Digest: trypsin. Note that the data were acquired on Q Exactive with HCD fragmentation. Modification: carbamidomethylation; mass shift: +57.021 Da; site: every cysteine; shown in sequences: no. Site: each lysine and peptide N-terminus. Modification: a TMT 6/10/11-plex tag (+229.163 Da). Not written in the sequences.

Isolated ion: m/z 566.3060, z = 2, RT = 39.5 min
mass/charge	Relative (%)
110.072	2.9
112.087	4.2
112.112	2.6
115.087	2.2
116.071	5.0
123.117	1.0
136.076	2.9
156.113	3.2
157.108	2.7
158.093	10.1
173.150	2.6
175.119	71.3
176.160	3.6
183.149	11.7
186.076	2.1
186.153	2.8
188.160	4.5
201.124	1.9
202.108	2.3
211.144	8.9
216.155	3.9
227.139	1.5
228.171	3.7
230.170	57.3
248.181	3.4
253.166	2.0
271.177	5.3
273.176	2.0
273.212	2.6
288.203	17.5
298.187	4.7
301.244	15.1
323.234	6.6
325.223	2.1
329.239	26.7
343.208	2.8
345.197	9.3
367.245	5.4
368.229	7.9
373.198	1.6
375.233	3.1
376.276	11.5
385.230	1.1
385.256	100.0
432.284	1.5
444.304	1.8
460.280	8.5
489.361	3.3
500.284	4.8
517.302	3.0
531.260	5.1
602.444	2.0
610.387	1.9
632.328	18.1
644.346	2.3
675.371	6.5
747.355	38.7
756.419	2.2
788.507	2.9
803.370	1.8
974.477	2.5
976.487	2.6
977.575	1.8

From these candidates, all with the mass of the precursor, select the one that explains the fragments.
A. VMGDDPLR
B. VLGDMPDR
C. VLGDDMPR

VMGDDPLR, candidate A.

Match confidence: 99%
Identified fragments: {"y3": 385.256, "y1": 175.119, "whole tag": 230.170, "b5": 747.355, "b1": 329.239, "b4": 632.328, "y2": 288.203, "a1": 301.244, "internal PL-28": 183.149, "y1-17": 158.093, "internal PL": 211.144, "b2": 460.280, "y3-17": 368.229, "y3-18": 367.245, "y2-17": 271.177, "y4": 500.284, "R-17 immonium": 112.087, "b3": 517.302, "y1-18": 157.108, "y7": 803.370, "a2": 432.284}